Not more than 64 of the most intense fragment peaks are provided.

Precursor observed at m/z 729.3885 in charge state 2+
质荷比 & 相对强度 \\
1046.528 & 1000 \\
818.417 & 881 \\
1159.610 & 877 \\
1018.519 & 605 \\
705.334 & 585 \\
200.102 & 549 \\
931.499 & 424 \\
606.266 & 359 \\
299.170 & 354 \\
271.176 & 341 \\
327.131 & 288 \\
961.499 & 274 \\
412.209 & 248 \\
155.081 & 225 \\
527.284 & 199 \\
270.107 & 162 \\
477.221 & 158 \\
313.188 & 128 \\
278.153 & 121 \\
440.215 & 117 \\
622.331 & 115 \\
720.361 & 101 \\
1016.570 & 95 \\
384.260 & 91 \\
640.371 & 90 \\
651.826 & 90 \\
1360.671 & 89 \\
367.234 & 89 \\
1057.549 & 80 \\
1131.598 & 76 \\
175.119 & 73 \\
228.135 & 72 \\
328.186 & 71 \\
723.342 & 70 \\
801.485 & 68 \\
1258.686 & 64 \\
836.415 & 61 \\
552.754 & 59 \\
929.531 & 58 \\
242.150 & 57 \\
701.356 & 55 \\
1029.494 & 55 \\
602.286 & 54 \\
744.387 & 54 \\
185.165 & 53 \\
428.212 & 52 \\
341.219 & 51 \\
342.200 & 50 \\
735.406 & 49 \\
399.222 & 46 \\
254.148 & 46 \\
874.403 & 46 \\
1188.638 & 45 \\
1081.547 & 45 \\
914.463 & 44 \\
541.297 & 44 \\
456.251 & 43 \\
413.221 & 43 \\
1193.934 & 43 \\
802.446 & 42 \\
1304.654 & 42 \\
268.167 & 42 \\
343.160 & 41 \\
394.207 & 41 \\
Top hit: AGAVLDILVENMGR
Posterior probability: 0.99
Matched intensity: 60%
Bonds covered: 9 of 13
Precursor neutral mass: 1456.762 Da
Order not shown by the fragments: A1-A3, N11-G13
Assignments:
| m/z | ion |
|---|---|
| 175.119 | y1 |
| 200.102 | b3 |
| 228.135 | int. GAV |
| 271.176 | a4 |
| 299.170 | b4 |
| 328.186 | int. VLD |
| 341.219 | int. GAVL |
| 342.200 | int. LDI |
| 343.160 | int. VEN |
| 399.222 | int. AVLD |
| 477.221 | y4 |
| 527.284 | b6 |
| 606.266 | y5 |
| 640.371 | b7 |
| 705.334 | y6 |
| 818.417 | y7 |
| 931.499 | y8 |
| 1029.494 | y9-NH3 |
| 1046.528 | y9 |
| 1159.610 | y10 |
| 1258.686 | y11 |

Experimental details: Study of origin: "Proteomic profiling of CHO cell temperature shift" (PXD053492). The sample was sourced from Cricetulus griseus. Experimental condition: strain: CHO-K1 (monoclonal antibody producing); material: cells; medium: SFM-II; treatment: 37 °C (no shift). The sample was digested using trypsin. Precursors were fragmented using HCD; instrument: Orbitrap Eclipse.